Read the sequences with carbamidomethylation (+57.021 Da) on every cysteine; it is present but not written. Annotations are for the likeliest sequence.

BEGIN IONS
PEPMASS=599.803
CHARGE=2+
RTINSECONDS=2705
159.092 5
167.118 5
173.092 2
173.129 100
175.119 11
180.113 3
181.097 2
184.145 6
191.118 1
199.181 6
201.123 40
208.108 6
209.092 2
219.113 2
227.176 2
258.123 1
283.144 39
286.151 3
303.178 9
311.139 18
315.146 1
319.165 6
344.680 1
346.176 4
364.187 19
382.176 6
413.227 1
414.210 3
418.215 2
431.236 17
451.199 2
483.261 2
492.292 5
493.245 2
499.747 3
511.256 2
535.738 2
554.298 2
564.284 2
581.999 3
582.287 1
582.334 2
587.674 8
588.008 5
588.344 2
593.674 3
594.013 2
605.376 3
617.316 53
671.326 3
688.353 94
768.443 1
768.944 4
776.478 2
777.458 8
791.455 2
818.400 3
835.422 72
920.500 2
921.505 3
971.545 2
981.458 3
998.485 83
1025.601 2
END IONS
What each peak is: 173.13 (a2); 688.35 (y5); 998.49 (y7); 835.42 (y6); 617.32 (y4); 201.12 (b2); 283.14 (int YF-CO); 364.19 (b3); 311.14 (int YF); 431.24 (y3); 175.12 (y1); 303.18 (y2); 382.18 (int YFA); 159.09 (imm. W); 346.18 (b3-H2O); 414.21 (y3-NH3); 286.15 (y2-NH3); 981.46 (y7-NH3); 818.40 (y6-NH3); 499.75 (y7 2+); 671.33 (y5-NH3); 564.28 (b5-H2O); 511.26 (b4); 483.26 (a4); 219.11 (int FA); 418.22 (y6 2+); 554.30 (a5); 493.25 (b4-H2O); 258.12 (int AW); 344.68 (y5 2+); 315.15 (int WQ); 413.23 (y3-H2O); 582.29 (b5); 191.12 (int FA-CO)
Proposed peptide: SIYFAWQQR
Assignment confidence: high
Chemical formula: C57H79N15O14
Theoretical neutral mass: 1197.5931 Da
Backbone bonds with an ion: 7 of 8
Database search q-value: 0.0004

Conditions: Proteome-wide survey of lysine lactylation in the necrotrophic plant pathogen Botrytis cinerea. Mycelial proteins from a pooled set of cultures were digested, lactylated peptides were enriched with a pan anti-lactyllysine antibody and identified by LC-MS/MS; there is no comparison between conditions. Conditions of this sample: organism: Botrytis cinerea; strain: B05.10; material: mycelium; genotype: wild type; medium: YEPD; extract: anti-lactyllysine enriched tryptic peptides. Enzyme: trypsin. These are HCD spectra acquired on Q Exactive HF.